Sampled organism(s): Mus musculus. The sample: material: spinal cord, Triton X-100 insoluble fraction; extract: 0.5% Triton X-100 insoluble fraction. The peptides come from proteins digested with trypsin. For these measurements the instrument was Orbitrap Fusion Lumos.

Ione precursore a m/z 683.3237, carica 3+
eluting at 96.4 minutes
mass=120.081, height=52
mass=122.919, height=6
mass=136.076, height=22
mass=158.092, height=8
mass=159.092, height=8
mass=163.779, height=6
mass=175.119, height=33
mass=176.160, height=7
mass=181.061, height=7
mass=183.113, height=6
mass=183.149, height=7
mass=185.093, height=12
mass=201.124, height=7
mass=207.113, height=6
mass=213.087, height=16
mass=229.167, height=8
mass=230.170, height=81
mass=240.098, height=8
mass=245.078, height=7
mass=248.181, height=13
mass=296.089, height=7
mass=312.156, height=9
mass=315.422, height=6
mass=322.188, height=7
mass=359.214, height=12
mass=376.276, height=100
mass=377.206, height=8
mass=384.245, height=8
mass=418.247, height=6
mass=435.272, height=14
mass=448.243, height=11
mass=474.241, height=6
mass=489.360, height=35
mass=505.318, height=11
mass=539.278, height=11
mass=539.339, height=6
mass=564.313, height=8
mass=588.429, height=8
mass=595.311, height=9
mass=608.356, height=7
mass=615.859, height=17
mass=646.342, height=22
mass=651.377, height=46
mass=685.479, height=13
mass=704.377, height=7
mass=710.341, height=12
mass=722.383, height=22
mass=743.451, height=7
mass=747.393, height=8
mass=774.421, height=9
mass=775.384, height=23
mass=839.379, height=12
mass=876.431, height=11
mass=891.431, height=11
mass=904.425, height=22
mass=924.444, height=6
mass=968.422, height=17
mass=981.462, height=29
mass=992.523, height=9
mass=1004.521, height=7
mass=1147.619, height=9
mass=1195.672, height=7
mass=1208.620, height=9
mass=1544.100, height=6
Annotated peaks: 120.081 [imm F], 158.092 [y(1)-17], 175.119 [y(1)], 230.170 [whole tag], 322.188 [y(2)], 377.206 [b(1)], 384.245 [b(2)-64], 418.247 [y(3)-17], 435.272 [y(3)], 448.243 [b(2)], 564.313 [y(4)], 595.311 [b(3)], 646.342 [b(4)-64], 704.377 [y(6)-18], 710.341 [b(4)], 722.383 [y(6)], 775.384 [b(5)-64], 839.379 [b(5)], 904.425 [b(6)-64], 924.444 [y(8)], 968.422 [b(6)], 981.462 [y(9)]
Shortlist:
#1 [+229.1629]-M[+15.9949]AFDEEVGSDSAELFR: high, 99%
Formula: C85[13C]4H135N20[15N]O32S
Theoretical neutral mass: 2046.9407 Da
Mass error: +4.2 ppm
Share of listed intensity explained: 44%
Bonds covered: 13 of 15
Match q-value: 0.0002
Species: Mus musculus
Neutral mass: 2046.949 Da
Order not shown by the fragments: S9-D10, S11-A12